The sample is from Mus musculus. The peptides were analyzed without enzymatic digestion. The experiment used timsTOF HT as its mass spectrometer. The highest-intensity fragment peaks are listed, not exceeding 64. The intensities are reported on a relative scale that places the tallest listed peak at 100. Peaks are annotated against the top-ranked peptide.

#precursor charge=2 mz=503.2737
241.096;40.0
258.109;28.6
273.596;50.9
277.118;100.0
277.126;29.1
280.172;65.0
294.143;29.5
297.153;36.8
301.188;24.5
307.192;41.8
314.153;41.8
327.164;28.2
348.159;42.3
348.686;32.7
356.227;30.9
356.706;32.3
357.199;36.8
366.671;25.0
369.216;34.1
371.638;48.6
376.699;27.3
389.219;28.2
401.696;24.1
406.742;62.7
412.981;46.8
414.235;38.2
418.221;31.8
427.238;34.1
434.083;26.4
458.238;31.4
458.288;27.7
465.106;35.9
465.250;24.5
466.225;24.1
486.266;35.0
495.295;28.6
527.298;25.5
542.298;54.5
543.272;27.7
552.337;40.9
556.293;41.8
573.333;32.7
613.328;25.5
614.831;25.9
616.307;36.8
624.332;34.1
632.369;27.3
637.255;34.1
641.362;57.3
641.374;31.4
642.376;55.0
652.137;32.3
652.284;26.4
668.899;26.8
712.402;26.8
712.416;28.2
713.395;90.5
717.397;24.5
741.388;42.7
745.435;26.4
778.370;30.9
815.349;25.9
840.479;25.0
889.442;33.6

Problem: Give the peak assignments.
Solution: y2-NH3 277.118, y2 294.143, y3-NH3 348.159, b7 2+ 356.706, b4 414.235, b5 542.298, b6-NH3 624.332, b6 641.362, b7 712.402, y8-NH3 889.442

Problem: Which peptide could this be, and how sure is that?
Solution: VGKEQVAQF - 95%

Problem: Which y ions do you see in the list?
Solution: y2.

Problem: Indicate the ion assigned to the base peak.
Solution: It is y2-NH3 at m/z 277.118: the last 2 residues (QF), charge 1+ after loss of ammonia.

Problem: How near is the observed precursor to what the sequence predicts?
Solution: Computed m/z 503.2718, giving +3.7 ppm error.